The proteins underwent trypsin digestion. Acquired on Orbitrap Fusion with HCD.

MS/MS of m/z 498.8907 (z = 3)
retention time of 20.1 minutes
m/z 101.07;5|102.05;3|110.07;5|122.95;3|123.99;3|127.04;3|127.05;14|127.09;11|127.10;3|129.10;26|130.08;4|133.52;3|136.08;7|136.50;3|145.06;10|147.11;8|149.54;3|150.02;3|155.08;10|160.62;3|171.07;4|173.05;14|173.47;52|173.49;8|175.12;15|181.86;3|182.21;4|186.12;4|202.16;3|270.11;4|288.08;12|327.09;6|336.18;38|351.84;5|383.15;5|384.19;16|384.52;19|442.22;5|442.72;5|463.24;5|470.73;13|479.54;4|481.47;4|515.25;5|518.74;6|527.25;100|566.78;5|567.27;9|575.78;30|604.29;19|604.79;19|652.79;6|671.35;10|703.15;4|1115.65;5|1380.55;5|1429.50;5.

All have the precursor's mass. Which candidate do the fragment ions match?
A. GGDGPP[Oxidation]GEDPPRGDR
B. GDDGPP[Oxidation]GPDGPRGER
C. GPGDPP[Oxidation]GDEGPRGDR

B = GDDGPP[Oxidation]GPDGPRGER. How many b and y ions does each candidate match? 2 for A, 10 for B and 2 for C.

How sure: 90%
Peak identities: y(1) at 175.12, y(6) at 671.35, y(6) 2+ at 336.18, y(8) 2+ at 442.22, y(9) 2+ at 470.73, y(10) 2+ at 527.25, y(11) 2+ at 575.78, y(12) 2+ at 604.29, b(2) at 173.05, b(3) at 288.08, y(10)-NH3 2+ at 518.74, y(11)-H2O 2+ at 566.78, y(11)-NH3 2+ at 567.27, y(13)-H2O 2+ at 652.79, b(4)-H2O at 327.09, a(2) at 145.06, internal GP-CO at 127.09, internal GP at 155.08, internal P[Oxidation]G at 171.07, internal DGP at 270.11, internal DGPP[Oxidation] at 383.15, E immonium at 102.05, y(8) 2+ M+1 at 442.72, y(12) 2+ M+1 at 604.79